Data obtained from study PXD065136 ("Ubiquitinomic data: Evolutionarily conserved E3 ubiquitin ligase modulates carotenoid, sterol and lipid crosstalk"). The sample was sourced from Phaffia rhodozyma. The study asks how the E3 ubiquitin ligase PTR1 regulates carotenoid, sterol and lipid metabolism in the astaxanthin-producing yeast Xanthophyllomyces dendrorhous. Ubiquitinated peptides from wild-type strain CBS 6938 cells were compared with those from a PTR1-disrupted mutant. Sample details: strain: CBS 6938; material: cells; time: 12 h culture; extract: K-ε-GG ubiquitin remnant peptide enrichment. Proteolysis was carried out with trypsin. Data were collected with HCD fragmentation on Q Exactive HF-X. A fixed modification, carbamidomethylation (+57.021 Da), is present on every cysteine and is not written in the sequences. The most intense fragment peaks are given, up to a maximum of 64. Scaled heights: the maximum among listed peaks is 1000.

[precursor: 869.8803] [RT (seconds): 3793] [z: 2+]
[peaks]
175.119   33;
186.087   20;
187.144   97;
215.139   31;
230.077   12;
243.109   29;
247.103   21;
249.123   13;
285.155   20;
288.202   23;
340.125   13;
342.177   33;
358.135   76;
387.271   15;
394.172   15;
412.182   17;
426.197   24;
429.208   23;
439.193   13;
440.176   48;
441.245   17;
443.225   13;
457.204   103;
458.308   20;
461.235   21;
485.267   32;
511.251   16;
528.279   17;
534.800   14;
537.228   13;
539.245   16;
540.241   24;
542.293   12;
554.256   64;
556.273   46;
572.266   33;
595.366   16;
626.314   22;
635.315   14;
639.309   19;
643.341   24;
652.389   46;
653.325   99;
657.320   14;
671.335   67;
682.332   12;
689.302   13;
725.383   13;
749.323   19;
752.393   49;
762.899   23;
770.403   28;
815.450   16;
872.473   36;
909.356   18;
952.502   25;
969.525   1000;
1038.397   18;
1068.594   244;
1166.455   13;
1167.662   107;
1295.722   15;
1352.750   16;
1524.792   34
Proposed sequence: TFNPLQECPTDTCR
Assignment confidence: 0.90
Also possible: n/a
Elemental formula: C71H111N21O26S2; Calculated monoisotopic mass: 1737.7451 Da; Bonds covered: 6 of 13; Species: Phaffia rhodozyma; Measured neutral mass: 1737.746 Da; Residues the ladder does not order: T1-F2, N3-L5, P9-C13
Matched peaks: 175.12 [y1], 249.12 [b2], 556.27 [b5-NH3], 749.32 [y6], 909.36 [y7], 1038.40 [y8], 1166.46 [y9]